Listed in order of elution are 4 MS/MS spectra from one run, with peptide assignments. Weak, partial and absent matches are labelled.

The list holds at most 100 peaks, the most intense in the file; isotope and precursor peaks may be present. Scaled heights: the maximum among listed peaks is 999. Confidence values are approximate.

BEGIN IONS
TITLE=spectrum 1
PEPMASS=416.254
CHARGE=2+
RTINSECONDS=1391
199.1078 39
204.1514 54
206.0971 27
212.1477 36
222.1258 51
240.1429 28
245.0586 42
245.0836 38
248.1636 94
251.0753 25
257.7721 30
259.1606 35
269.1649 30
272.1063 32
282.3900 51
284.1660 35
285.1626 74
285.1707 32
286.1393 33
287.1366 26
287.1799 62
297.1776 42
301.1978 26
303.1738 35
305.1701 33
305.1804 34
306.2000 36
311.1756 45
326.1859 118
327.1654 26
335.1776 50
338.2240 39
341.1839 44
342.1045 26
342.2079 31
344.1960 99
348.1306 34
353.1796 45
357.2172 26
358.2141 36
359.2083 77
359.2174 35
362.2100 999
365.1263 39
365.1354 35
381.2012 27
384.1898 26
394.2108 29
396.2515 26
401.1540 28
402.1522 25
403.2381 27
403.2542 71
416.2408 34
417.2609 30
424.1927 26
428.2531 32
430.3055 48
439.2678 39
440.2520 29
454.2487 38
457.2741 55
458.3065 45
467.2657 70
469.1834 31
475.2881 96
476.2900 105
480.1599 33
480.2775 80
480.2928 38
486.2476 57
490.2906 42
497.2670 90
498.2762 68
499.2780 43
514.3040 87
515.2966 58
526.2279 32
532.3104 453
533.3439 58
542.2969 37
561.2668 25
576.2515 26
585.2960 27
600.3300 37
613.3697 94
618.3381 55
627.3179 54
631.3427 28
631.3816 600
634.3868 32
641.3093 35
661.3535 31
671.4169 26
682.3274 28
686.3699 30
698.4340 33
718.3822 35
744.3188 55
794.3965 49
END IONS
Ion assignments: 362.2100 is y4+, 631.3816 is y7+, 532.3104 is y6+, 344.1960 is y4-H2O+, 475.2881 is y5+, 248.1636 is y2+, 613.3697 is y7-H2O+, 514.3040 is y6-H2O+, 457.2741 is y5-H2O+, 305.1804 is y3+, 357.2172 is b4+
Plausible peptides: {"SLVGLGGTK": "very likely"}
PTMs: none; Elemental formula: C36H66N10O12; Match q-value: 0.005

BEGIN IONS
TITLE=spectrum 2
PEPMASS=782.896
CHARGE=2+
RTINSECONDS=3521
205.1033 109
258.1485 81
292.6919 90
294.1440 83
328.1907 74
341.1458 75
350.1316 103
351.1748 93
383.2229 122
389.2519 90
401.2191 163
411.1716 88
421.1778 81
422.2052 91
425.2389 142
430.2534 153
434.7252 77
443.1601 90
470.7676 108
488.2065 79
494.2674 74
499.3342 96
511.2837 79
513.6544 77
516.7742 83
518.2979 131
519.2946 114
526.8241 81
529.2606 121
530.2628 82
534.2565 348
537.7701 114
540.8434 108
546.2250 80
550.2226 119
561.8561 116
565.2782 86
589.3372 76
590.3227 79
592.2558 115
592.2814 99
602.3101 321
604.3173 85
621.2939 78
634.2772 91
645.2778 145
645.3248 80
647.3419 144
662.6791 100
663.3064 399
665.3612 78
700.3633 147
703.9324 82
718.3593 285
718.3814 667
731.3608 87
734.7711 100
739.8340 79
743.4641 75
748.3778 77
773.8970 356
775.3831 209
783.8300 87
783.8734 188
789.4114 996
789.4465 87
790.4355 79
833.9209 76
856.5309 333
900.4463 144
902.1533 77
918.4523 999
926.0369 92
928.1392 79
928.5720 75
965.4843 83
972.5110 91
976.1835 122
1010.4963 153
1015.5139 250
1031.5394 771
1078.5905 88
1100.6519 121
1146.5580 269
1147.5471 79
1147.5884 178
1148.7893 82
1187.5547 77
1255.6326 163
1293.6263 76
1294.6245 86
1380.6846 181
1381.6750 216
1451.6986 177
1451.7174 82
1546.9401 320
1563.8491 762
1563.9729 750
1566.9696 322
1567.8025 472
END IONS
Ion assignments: none made
Plausible peptides: no peptide assigned

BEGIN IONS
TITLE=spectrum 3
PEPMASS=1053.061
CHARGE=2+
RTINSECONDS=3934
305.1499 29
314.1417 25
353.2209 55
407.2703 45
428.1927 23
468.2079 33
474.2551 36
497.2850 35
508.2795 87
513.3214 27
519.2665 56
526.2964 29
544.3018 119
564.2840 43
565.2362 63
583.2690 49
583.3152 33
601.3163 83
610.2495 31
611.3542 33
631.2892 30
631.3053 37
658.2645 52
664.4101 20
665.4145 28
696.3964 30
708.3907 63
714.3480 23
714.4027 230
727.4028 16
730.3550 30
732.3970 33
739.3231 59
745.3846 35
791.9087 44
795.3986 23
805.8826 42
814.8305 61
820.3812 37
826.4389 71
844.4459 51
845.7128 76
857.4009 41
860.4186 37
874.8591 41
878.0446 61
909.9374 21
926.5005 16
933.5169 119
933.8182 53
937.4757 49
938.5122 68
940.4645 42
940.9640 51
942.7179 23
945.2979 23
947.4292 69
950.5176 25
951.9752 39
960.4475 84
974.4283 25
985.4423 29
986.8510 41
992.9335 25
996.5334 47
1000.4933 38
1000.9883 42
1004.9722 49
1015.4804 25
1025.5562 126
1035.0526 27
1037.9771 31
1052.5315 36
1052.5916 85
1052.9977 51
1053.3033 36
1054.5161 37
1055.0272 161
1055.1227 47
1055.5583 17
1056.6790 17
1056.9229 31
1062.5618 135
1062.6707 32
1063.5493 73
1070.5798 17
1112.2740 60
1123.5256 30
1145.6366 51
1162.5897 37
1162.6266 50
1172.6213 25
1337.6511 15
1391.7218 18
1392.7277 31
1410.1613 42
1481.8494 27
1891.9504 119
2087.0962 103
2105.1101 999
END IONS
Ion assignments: none made
Plausible peptides: unidentified

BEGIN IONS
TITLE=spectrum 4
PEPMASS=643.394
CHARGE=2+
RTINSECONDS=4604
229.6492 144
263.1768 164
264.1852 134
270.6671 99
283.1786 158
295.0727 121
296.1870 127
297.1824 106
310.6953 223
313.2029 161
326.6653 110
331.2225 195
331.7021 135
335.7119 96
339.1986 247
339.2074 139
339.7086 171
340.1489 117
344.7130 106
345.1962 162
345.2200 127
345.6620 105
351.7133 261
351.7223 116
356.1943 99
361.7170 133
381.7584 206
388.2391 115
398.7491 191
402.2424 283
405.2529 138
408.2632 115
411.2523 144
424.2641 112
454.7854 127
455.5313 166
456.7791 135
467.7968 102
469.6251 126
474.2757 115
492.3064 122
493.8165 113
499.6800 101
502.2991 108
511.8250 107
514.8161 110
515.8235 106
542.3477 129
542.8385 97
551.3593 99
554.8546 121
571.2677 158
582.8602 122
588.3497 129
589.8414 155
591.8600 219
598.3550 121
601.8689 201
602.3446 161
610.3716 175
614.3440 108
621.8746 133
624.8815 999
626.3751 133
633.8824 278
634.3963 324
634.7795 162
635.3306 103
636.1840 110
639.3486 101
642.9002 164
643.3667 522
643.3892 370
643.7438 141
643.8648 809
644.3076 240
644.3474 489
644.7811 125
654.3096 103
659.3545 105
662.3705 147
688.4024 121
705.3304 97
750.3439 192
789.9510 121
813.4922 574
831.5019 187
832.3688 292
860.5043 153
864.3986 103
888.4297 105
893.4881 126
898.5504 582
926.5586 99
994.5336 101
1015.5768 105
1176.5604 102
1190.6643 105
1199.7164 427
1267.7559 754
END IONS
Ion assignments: none made
Plausible peptides: no confident match

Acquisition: Species listed for the study: Saccharomyces cerevisiae and Escherichia coli str. K-12 substr. W3110. The study develops a workflow to enrich newly synthesised proteins labelled by BONCAT (azidohomoalanine) using click chemistry and streptavidin affinity capture for metaproteomics. It was tested on a mixture of AHA-labelled E. coli shifted from glucose to lactose and unlabelled yeast. It was then applied to a laboratory biogas reactor community shifted from glucose to ethanol. Recorded for this sample: material: biogas reactor cell suspension; treatment: ethanol with azidohomoalanine; time: 24 h; extract: newly synthesised protein eluate (amino acid-blocked streptavidin beads). Protein cleavage by trypsin. Instrument | Bruker Daltonics timsTOF series.